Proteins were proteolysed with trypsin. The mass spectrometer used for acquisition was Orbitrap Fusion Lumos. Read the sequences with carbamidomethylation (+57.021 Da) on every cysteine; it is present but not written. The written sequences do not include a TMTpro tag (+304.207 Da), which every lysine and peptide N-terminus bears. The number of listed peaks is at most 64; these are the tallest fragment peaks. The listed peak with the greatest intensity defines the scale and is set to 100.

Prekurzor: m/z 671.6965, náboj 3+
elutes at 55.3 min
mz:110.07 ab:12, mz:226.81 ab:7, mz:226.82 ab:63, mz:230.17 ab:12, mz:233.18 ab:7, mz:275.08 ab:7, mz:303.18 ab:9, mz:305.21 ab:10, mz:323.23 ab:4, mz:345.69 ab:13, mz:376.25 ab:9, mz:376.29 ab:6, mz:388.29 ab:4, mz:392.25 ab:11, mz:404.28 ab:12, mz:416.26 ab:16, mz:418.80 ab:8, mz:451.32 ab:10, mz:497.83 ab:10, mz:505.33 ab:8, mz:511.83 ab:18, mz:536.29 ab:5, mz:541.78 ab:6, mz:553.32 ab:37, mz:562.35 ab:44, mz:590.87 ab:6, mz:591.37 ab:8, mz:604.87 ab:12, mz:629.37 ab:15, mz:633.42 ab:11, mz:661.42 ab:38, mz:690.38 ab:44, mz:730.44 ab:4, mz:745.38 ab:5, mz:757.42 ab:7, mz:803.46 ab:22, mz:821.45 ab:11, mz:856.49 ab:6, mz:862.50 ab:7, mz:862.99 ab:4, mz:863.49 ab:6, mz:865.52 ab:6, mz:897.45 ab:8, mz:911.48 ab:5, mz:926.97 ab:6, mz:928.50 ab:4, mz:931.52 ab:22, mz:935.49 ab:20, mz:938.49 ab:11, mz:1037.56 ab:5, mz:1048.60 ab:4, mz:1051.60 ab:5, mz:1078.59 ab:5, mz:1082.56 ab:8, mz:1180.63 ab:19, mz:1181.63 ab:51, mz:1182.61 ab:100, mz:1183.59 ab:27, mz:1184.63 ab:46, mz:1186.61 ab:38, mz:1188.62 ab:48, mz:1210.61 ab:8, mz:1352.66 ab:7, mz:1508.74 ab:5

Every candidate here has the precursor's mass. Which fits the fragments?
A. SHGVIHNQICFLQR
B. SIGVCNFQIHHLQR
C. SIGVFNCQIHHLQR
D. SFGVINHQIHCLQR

Answer: B, SIGVCNFQIHHLQR. Looking at matched b and y ions, we get 3 for A, 18 for B, 15 for C and 3 for D.

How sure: 99%
Fragment assignments: 110.07 is imm. H; 303.18 is y2+; 305.21 is tag ion; 345.69 is y5++; 392.25 is b1+; 416.26 is y3+; 505.33 is b2+; 536.29 is y4-NH3+; 553.32 is y4+; 562.35 is b3+; 633.42 is a4+; 661.42 is b4+; 690.38 is y5+; 803.46 is y6+; 821.45 is b5+; 931.52 is y7+; 935.49 is b6+; 1078.59 is y8+; 1082.56 is b7+; 1210.61 is b8+; 1352.66 is y10+; 1508.74 is y12+